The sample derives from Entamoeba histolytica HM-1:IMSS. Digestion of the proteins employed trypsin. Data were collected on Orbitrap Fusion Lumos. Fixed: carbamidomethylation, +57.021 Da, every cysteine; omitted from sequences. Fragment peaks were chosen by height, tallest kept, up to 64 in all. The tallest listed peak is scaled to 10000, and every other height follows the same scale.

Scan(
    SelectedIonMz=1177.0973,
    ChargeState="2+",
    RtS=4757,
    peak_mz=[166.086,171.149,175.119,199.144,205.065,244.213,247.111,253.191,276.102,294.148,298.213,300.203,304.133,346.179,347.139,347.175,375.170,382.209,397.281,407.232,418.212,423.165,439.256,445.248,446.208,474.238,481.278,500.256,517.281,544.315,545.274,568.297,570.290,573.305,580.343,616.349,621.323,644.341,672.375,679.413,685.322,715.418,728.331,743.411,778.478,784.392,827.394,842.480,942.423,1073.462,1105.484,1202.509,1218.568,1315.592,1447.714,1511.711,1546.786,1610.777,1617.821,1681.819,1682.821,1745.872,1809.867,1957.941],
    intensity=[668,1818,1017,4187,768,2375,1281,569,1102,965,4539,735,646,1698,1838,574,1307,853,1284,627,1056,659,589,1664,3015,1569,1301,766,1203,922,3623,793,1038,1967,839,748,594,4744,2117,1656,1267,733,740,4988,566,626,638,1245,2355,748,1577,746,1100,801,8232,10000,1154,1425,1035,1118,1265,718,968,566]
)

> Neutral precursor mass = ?
Taking the proton mass 1.00728 off the m/z and then multiplying by 2 gives 2352.180 Da.

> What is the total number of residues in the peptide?
It has 21 residues.

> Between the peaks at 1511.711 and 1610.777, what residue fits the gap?
The peaks are 99.066 apart, matching valine (V) with residue mass 99.068.

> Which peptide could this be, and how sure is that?
VVVVM[Oxidation]GAAVPVLEECVDYLM[Oxidation]K (confidence 0.99)

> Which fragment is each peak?
a2+: 171.149
b2+: 199.144
internal M[Oxidation]GA: 276.102
y2+: 294.148
b3+: 298.213
internal VM[Oxidation]G: 304.133
internal VVM[Oxidation]: 346.179
internal M[Oxidation]GAA: 347.139
internal VM[Oxidation]GA: 375.170
b4+: 397.281
y3+: 407.232
internal PVLE: 439.256
internal VVVM[Oxidation]: 445.248
b5+: 544.315
internal PVLEE: 568.297
y4+: 570.290
y5-CH4SO+: 621.323
b7+: 672.375
b8-CH4SO+: 679.413
y5+: 685.322
a8+: 715.418
internal PVLEEC: 728.331
b8+: 743.411
b9-CH4SO+: 778.478
y6+: 784.392
b9+: 842.480
y8+: 1073.462
y9+: 1202.509
y10+: 1315.592
y12-CH4SO+: 1447.714
y12+: 1511.711
y13-CH4SO+: 1546.786
y13+: 1610.777
y14-CH4SO+: 1617.821
y14+: 1681.819
y14+ isotope: 1682.821
y16-CH4SO+: 1745.872
y16+: 1809.867

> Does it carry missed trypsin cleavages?
There are none.

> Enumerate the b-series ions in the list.
b2, b3, b4, b5, b7, b8 and b9.

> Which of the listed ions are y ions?
y2, y3, y4, y5, y6, y8, y9, y10, y12, y13, y14 and y16.